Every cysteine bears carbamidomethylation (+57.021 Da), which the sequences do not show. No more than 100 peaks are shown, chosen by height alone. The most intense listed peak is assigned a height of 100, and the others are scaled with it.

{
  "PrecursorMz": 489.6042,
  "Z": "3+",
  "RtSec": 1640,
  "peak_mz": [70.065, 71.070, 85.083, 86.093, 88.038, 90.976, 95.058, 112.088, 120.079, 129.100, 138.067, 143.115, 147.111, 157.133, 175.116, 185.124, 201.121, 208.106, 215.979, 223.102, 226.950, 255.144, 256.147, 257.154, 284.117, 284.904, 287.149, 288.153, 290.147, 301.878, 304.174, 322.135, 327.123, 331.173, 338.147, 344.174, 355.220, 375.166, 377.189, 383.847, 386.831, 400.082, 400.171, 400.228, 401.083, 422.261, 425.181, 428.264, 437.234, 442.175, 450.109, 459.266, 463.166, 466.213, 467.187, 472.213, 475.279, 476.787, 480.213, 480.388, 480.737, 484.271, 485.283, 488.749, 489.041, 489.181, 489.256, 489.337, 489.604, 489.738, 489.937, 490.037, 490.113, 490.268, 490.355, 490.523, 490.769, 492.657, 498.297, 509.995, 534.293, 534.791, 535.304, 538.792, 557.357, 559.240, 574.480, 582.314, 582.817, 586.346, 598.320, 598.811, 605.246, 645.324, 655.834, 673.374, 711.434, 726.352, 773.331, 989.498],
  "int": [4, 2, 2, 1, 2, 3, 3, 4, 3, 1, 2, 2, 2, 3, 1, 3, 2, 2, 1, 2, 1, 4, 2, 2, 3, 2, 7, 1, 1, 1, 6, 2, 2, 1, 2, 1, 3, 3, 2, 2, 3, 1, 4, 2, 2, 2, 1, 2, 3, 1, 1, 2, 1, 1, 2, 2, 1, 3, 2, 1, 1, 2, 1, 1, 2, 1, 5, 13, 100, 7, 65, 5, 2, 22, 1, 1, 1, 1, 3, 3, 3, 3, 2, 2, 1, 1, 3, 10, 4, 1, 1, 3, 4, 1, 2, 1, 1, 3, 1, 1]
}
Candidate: FRPAIRPNDQPR (prob. 99%)
Modifications: none; Monoisotopic mass: 1465.7902 Da; Cleavages seen: 7 of 11; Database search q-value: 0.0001; From protein: Large ribosomal subunit protein uL3 (rplC, I3R7Q9); Position in protein: 312-323; Species: Haloferax mediterranei; Measured neutral mass: 1465.791 Da; Residues whose order the peaks leave open: F1-R2, A4-R6, P7-N8
What each peak is:
ion	m/z
y1	175.12
y3	400.23
y6	726.35
y10++	582.31
b2	304.17
b3++	201.12
b8++	476.79
b9++	534.29
b10++	598.32
y2-NH3	255.14
b2-NH3	287.15
precursor+++	489.60
imm P	70.07
imm L/I	86.09
imm R-NH3	112.09
imm F	120.08
y2-NH3 13C	256.15
b2-NH3 13C	288.15
precursor+++ 13C	489.94
precursor+++ 13C2	490.27
b9++ 13C	534.79
y10++ 13C	582.82

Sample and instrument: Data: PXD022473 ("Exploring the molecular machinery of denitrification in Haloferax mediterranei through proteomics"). Material from Haloferax mediterranei ATCC 33500 was analysed. The study characterises the membrane proteome of the haloarchaeon Haloferax mediterranei grown anaerobically with nitrate (denitrifying conditions). Membranes were solubilised with Triton X-100 into micelles, which were enriched for denitrification enzymes by two anion-exchange chromatography steps, and the crude extract and eluates were analysed by LC-MS/MS. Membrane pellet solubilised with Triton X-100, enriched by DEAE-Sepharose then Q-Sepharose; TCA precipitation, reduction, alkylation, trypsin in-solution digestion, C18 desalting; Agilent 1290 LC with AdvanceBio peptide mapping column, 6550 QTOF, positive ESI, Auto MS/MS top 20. Enzyme: trypsin. Dissociation method: CID.